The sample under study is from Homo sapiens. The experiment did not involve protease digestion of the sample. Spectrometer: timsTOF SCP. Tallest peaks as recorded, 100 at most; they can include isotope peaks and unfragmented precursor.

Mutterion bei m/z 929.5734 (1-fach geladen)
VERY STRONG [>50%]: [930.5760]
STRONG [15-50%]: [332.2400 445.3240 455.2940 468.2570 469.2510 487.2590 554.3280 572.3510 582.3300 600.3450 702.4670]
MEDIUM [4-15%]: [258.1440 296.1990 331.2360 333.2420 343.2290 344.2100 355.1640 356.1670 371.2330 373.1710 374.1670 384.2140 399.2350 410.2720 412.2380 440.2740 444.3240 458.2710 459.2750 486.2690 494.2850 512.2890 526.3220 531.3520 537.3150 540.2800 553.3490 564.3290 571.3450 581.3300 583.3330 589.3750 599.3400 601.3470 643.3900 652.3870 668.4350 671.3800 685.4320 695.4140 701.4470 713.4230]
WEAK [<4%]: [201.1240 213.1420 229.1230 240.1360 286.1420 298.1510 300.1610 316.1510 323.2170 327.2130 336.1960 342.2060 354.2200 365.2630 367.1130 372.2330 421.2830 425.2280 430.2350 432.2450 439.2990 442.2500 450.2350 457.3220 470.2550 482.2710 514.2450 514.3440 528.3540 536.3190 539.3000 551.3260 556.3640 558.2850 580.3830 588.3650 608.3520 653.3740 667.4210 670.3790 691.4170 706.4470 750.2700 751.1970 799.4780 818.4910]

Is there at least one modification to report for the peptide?
Modifications to report: none.

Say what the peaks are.
- y3, 331.2360
- y4, 444.3240
- y7, 701.4470
- b2, 229.1230
- b3, 286.1420
- b4, 373.1710
- b5, 486.2690
- b6, 599.3400
- b7, 670.3790
- b4-H2O, 355.1640
- b5-H2O, 468.2570
- b6-H2O, 581.3300
- b7-H2O, 652.3870
- a2, 201.1240
- a3, 258.1440
- a5, 458.2710
- a6, 571.3450
- int. LGSL, 371.2330
- int. LGSL+i, 372.2330
- a5+i, 459.2750

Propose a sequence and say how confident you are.
DLGSLLAKL
Confidence: 90%

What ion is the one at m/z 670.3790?
m/z 670.3790 is due to b7, that is, the first 7 residues (DLGSLLA), charge 1+.

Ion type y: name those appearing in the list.
y3, y4 and y7.